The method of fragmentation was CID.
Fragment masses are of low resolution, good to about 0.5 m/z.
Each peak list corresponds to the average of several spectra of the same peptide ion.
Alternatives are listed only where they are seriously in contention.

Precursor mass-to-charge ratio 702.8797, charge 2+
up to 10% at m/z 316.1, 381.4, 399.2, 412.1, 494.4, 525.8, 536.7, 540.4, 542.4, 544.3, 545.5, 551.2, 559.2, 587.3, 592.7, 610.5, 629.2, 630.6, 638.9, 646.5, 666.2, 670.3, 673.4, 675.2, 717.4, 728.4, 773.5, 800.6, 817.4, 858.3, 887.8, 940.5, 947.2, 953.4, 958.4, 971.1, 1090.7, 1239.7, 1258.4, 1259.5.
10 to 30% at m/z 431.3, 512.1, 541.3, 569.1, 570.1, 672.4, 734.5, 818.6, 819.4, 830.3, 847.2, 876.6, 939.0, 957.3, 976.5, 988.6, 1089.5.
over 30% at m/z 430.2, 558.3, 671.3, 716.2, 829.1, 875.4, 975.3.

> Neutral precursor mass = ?
Multiplying (m/z − 1.00728) by 2 gives a neutral mass of 1403.745 Da.

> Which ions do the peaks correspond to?
430.2	y4
558.3	y5
671.3	y6
818.6	y7
875.4	y8
988.6	y9
1089.5	y10
545.5	y10++
587.3	b5
734.5	b6
847.2	b7
975.3	b8
1258.4	b11
412.1	y4-H2O
541.3	y5-NH3
858.3	y8-NH3
399.2	b3-H2O
512.1	b4-H2O
569.1	b5-H2O
716.2	b6-H2O
957.3	b8-H2O
431.3	y4 iso1
542.4	y5-NH3 iso1
570.1	b5-H2O iso1
672.4	y6 iso1
819.4	y7 iso1
876.6	y8 iso1
1090.7	y10 iso1
1259.5	b11 iso1

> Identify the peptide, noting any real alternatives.
EWTLGFLQPSVK
Estimated confidence: 99%
Competing matches: -

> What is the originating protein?
Putative hydrolase C777.06c (SPCC777.06c, O74545), residues 113 to 124.

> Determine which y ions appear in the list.
y4, y5, y6, y7, y8, y9 and y10.

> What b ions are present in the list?
b5, b6, b7, b8 and b11.

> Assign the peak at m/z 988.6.
mz=988.6; ion=y9; description=the last 9 residues (LGFLQPSVK), charge 1+